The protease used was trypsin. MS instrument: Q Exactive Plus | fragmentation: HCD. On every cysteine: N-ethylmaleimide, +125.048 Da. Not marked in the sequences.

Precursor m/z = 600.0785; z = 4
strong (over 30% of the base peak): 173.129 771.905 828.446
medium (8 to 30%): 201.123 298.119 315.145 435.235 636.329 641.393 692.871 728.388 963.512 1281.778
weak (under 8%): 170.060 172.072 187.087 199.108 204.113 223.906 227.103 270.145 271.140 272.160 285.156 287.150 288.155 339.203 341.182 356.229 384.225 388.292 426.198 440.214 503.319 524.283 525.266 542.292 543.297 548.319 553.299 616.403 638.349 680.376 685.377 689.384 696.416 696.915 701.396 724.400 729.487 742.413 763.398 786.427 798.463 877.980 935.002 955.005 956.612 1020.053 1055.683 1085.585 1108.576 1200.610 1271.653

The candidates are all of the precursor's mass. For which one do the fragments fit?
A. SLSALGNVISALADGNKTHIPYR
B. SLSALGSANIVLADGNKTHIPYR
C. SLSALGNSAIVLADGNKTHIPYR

A, namely SLSALGNVISALADGNKTHIPYR.

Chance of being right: 99%
Peak annotations: [(172.072, "internal GN"), (173.129, "a_2"), (201.123, "b_2"), (270.145, "b_3-H2O"), (271.140, "internal GNV"), (272.160, "internal LSA"), (285.156, "internal LGN"), (288.155, "b_3"), (341.182, "b_4-H2O"), (384.225, "internal LGNV"), (435.235, "y_3"), (543.297, "y_9^2+"), (548.319, "y_4"), (636.329, "y_11^2+"), (680.376, "y_19^3+"), (685.377, "y_5"), (692.871, "y_12^2+"), (724.400, "b_8-H2O"), (728.388, "y_13^2+"), (742.413, "b_8"), (763.398, "y_14-NH3^2+"), (771.905, "y_14^2+"), (786.427, "y_6"), (828.446, "y_15^2+"), (877.980, "y_16^2+"), (935.002, "y_17^2+"), (955.005, "y_18-NH3^2+"), (963.512, "y_18^2+"), (1020.053, "y_19^2+"), (1085.585, "y_9"), (1200.610, "y_10"), (1271.653, "y_11")]
Probably mixed in: TVWQPEVNILLDLKK, 3+, precursor 599.35. Ions: y_3 388.292, y_4 503.319, y_5 616.403, y_6 729.487, y_8 956.612, y_9 1055.683, y_11 1281.778